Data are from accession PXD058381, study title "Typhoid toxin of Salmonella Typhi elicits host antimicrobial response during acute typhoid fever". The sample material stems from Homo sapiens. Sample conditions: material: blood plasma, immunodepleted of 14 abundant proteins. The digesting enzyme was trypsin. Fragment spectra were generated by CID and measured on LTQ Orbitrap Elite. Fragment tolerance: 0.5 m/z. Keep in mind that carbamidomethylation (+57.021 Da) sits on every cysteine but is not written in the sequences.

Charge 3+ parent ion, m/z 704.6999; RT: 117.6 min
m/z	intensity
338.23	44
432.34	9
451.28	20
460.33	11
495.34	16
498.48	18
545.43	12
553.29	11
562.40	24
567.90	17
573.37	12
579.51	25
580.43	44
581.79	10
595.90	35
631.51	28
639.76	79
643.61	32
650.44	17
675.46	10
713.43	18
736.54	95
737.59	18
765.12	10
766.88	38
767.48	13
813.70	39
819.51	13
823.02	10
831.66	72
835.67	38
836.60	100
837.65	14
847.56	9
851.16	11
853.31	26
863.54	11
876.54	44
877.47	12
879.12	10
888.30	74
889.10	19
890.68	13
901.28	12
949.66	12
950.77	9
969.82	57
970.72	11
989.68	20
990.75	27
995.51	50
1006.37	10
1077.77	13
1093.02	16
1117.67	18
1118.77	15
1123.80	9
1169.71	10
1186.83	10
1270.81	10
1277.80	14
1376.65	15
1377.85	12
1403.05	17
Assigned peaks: 736.54 (y5), 639.76 (b10++), 888.30 (b14++), 831.66 (b13++), 969.82 (b15++), 995.51 (y7), 338.23 (y2), 580.43 (y4), 876.54 (b7), 813.70 (y12++), 835.67 (y6), 766.88 (b12++), 562.40 (y8++ or y4-H2O), 451.28 (y3), 989.68 (b8), 498.48 (y7++), 1117.67 (b9), 713.43 (b6), 737.59 (y5 isotope), 495.34 (b8++), 1376.65 (b11), 1118.77 (b9 isotope), 1277.80 (b10), 877.47 (b7 isotope), 765.12 (y11++), 879.12 (b14-H2O++), 1123.80 (y8)
Peptide: YPILPEYLQCVK(+27.99)ELYR
Est. probability: 0.90
Not ruled out: none
Mods: formylation on K12; Molecular formula: C99H150N22O27S; Theoretical neutral mass: 2111.0761 Da; Error: +0.8 ppm; Explained intensity: 59%; Backbone bonds with an ion: 12 of 15; Source protein: Ovalbumin (SERPINB14, P01012)